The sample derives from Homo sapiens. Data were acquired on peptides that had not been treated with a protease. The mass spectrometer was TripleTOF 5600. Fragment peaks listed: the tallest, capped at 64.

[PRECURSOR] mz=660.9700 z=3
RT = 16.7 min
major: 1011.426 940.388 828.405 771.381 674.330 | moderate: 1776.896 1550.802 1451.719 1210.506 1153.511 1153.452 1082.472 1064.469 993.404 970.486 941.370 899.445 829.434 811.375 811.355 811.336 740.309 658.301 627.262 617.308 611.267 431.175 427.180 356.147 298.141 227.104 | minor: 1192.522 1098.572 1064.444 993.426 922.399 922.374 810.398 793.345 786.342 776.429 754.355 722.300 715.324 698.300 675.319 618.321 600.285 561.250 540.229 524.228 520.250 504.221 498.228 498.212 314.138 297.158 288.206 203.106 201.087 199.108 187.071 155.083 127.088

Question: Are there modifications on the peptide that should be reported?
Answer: None to report.

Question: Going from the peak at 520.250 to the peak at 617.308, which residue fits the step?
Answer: The residue matching the gap of 97.058 is proline (P), residue mass 97.053.

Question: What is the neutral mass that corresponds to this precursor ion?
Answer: Using (m/z − 1.00728) × 3, the mass is 1979.888 Da.

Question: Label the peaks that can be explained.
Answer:
y2 +RL: 288.206
y4 +CE: 520.250
y5 +P: 617.308
y6 +G: 674.330
y7 +P: 771.381
y8 +G: 828.405
y9 +A: 899.445
y10 +A: 970.486
b3 +SPE: 314.138
b5 +PE: 540.229
b6 +A: 611.267
b7 +E: 740.309
b8 +A: 811.355
b9 +E: 940.388
b10 +A: 1011.426
b11 +A: 1082.472
b12 +A: 1153.511
b13 +G: 1210.506
y5-NH3: 600.285
y7-NH3: 754.355
y8-H2O: 810.398
y8-NH3: 811.375
b7-H2O: 722.300
b8-H2O: 793.345
b9-H2O: 922.374
b10-H2O: 993.426
b11-H2O: 1064.444
b13-H2O: 1192.522
internal GP-CO: 127.088
internal GP: 155.083
internal PE-CO: 199.108
internal EA: 201.087
internal PE: 227.104
internal AAGP: 297.158
internal PEA: 298.141
internal EPE: 356.147
internal EPEA: 427.180
internal PEAEAE: 627.262

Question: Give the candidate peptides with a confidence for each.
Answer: SPEPEAEAEAAAGPGPCERL (prob. 99%)

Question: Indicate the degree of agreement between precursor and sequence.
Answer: Calculation gives m/z 660.9704, hence an error of -0.7 ppm.

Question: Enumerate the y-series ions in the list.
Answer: y2, y4, y5, y6, y7, y8, y9 and y10.

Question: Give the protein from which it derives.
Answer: Sequestosome-1 (SQSTM1, Q13501), residues 28 to 47.

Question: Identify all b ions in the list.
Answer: b3, b5, b6, b7, b8, b9, b10, b11, b12 and b13.